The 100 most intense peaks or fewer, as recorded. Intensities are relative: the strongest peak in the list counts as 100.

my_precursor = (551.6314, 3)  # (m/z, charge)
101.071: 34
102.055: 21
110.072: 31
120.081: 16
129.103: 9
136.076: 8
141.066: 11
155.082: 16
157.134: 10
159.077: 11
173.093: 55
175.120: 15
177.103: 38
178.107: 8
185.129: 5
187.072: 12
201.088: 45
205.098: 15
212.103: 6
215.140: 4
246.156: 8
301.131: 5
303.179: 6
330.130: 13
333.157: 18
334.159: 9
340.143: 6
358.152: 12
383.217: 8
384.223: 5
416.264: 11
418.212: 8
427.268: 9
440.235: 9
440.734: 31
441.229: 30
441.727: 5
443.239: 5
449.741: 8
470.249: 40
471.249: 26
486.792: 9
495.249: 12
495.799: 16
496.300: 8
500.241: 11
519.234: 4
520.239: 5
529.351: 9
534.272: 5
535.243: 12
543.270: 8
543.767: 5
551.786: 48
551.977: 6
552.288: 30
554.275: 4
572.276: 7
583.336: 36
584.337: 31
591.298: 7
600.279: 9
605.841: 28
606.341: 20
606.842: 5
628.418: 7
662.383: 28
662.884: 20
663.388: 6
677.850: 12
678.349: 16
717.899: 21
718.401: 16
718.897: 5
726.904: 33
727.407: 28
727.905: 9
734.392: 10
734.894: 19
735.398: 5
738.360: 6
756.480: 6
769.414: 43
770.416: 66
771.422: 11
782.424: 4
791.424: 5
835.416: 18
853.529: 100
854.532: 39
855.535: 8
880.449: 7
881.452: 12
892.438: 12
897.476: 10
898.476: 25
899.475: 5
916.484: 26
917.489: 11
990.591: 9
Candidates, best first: {"AEELGYHPQVILAGR": "confident"}
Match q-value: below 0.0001
From protein: UDP-glucose/GDP-mannose dehydrogenase family protein (DVU_3176, Q725J7)
Position in protein: 280-294
Neutral mass: 1651.872 Da
Ions assigned: 853.53 [y8], 173.09 [a2], 201.09 [b2], 854.53 [y8 iso1], 101.07 [immonium Q], 726.90 [y13^2+], 110.07 [immonium H], 605.84 [y11^2+], 662.38 [y12^2+], 727.41 [y13^2+ iso1], 717.90 [y13-H2O^2+], 102.06 [immonium E], 662.88 [y12^2+ iso1], 606.34 [y11^2+ iso1], 718.40 [y13-H2O^2+ iso1], 495.80 [y9^2+], 175.12 [y1], 330.13 [b3], 358.15 [internal GYH], 416.26 [y4], 500.24 [b5], 427.27 [y8^2+], 727.91 [y13^2+ iso2], 529.35 [y5], 990.59 [y9], 855.54 [y8 iso2], 496.30 [y9^2+ iso1], 136.08 [immonium Y], 628.42 [y6], 756.48 [y7], 663.39 [y12^2+ iso2], 303.18 [y3], 718.90 [y13-H2O^2+ iso2], 606.84 [y11^2+ iso2], 791.42 [y14^2+], 782.42 [y14-H2O^2+]
Likely interfering peptide: GFQWLSHAR, 2+, precursor 551.29. Ions: 205.10 [b2], 246.16 [y2], 333.16 [b3], 383.22 [y3], 470.25 [y4], 519.23 [b4], 583.34 [y5], 769.41 [y6], 897.48 [y7]

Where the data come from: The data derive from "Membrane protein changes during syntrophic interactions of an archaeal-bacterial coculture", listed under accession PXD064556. The study covers Nitratidesulfovibrio vulgaris str. Hildenborough and Methanococcus maripaludis S2. Sample conditions: material: whole cells; medium: CCMA medium, anaerobic, 37 °C; time: stationary phase. Digestion was done with trypsin. Recorded with HCD fragmentation (instrument: Orbitrap Exploris 480).